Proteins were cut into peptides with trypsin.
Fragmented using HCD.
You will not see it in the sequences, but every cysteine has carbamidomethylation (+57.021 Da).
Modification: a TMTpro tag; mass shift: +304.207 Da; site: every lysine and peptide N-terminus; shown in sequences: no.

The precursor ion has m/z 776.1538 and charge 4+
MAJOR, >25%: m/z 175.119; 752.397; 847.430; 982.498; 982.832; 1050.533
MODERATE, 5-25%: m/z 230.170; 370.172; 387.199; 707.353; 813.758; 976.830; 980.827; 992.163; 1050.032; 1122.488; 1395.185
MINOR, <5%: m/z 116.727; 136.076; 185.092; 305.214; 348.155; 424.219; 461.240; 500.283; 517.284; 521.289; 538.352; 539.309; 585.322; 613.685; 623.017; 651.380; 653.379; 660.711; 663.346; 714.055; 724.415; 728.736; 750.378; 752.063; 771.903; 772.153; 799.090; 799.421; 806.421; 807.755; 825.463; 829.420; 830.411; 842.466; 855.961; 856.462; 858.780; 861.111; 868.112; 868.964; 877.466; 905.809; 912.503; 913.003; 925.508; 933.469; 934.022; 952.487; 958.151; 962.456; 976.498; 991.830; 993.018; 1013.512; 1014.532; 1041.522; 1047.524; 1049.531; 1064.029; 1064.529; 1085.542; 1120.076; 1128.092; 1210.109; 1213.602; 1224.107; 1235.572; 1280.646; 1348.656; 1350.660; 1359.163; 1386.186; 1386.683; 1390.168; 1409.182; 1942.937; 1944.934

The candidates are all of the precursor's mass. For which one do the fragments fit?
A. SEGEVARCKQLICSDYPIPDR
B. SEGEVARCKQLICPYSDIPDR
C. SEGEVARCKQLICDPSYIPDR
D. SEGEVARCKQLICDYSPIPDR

SEGEVARCKQLICDPSYIPDR, choice C.

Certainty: 99%
Matched peaks:
y7: 847.430
b14^3: 752.397
y1: 175.119
b20^3+i: 976.830
y3: 387.199
y3-17: 370.172
y9: 1122.488
b4: 707.353
b16^3: 813.758
b12^3: 660.711
Imm-Y: 136.076
b17^3: 868.112
y6: 750.378
b11^3: 623.017
y17^3+i: 799.421
b20^3: 976.498
parent-17^4+i: 772.153
b14^2: 1128.092
y8: 962.456
y10: 1235.572
y5: 663.346
y4: 500.283
b18^3: 905.809
b5: 806.421
parent-17^4: 771.903
y7-18: 829.420
internal-PSY: 348.155
y19^3: 861.111
b10-17^2: 868.964
y17^3: 799.090
b2: 521.289
b6: 877.466
b13^3: 714.055
whole tag: 305.214
b10^3: 585.322
y7^2: 424.219
y7-17: 830.411
b11^2: 934.022
internal-PSYI: 461.240
internal-PS: 185.092
y11: 1348.656
b7^2: 517.284
b11-17^2: 925.508